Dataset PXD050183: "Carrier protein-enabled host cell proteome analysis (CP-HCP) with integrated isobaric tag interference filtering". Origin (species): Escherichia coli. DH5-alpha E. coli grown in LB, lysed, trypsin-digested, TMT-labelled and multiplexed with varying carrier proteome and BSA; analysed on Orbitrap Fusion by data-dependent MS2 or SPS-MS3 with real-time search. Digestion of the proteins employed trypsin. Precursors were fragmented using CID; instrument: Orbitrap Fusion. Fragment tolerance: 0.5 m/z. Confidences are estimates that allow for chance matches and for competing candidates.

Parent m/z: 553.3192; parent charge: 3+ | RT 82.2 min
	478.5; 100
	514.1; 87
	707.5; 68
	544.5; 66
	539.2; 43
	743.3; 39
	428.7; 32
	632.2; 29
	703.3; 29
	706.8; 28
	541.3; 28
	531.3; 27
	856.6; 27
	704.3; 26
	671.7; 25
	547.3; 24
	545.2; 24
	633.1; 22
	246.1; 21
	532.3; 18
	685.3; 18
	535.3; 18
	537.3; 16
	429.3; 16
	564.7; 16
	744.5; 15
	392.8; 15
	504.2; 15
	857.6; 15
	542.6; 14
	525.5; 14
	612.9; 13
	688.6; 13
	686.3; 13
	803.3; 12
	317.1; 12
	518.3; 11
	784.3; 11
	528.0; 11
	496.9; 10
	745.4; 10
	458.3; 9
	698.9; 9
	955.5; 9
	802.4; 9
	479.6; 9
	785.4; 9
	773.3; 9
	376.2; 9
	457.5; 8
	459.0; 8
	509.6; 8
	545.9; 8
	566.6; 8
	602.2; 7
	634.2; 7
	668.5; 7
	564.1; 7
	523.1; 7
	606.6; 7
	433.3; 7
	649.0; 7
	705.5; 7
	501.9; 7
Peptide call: (+229.16)-GDLDILVATDVAAR [99%]
Chemical formula: C69[13C]4H125N18[15N]O24
Precursor error: +6.5 ppm
Intensity explained: 36%
Backbone bonds with an ion: 7 of 13
Source protein: ATP-dependent RNA helicase RhlB (rhlB, Q8XAT4)
Precursor neutral mass: 1656.936 Da
Assigned peaks: 246.1 y2; 317.1 y3; 531.3 y5; 632.2 y6; 703.3 y7; 802.4 y8; 458.3 y9^2+; 743.3 b5; 856.6 b6; 428.7 b6^2+; 955.5 b7; 478.5 b7^2+; 706.8 b12^2+; 612.9 b10-H2O^2+; 602.2 a4; 547.3 p-H2O^3+; 744.5 b5 iso1; 857.6 b6 iso1